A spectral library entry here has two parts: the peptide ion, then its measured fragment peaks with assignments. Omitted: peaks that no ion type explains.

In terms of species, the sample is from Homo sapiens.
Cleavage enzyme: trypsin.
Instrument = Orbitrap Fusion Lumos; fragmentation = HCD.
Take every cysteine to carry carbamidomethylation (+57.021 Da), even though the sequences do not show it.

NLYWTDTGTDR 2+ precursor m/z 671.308
x:136.0756; abundance:35; assignment:immonium Y
x:159.0917; abundance:6; assignment:immonium W
x:175.1187; abundance:19; assignment:y1+
x:200.1392; abundance:75; assignment:a2+
x:228.1342; abundance:32; assignment:b2+
x:322.1550; abundance:6; assignment:YW-CO internal
x:350.1505; abundance:5; assignment:YW internal
x:373.1866; abundance:4; assignment:b3-H2O+
x:374.1704; abundance:6; assignment:b3-NH3+
x:391.1978; abundance:44; assignment:b3+
x:448.2151; abundance:4; assignment:y4+
x:549.2636; abundance:27; assignment:y5+
x:577.2756; abundance:6; assignment:b4+
x:664.2908; abundance:19; assignment:y6+
x:765.3378; abundance:59; assignment:y7+
x:933.4060; abundance:6; assignment:b8-H2O+
x:951.4178; abundance:100; assignment:b8+
x:1096.4673; abundance:4; assignment:y9-H2O+
x:1114.4814; abundance:74; assignment:y9+
Confidence in the match: firm, 99%